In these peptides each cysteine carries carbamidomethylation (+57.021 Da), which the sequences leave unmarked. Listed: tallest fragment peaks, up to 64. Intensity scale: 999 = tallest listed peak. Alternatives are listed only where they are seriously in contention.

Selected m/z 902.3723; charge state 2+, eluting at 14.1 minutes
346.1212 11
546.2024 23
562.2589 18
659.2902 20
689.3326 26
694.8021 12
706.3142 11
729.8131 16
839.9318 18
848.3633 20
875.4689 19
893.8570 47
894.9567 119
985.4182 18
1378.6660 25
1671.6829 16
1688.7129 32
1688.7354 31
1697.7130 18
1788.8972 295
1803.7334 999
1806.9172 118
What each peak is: 848.36 is y6, 985.42 is y7 +H, 729.81 is y11^2, 1688.71 is y13 +TE, 346.12 is b3 +DTE, 546.20 is b5 +AE, 659.29 is b6 +L, 1671.68 is y13-NH3, 893.86 is precursor-NH3^2, 1803.73 is precursor
Rank 1: DTEAELCHQQQCER
Match confidence: 90%
Mods: only the fixed ones; Elemental formula: C69H110N24O29S2; Monoisotopic mass: 1802.7312 Da; Mass error: -0.6 ppm; Share of listed intensity explained: 63%; Bonds covered: 6 of 13; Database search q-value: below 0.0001; Observed mass: 1802.730 Da

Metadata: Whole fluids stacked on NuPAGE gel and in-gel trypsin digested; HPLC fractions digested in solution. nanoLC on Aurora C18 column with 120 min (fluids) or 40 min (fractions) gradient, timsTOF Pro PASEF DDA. For digestion, trypsin was used. The mass spectrometer was timsTOF Pro.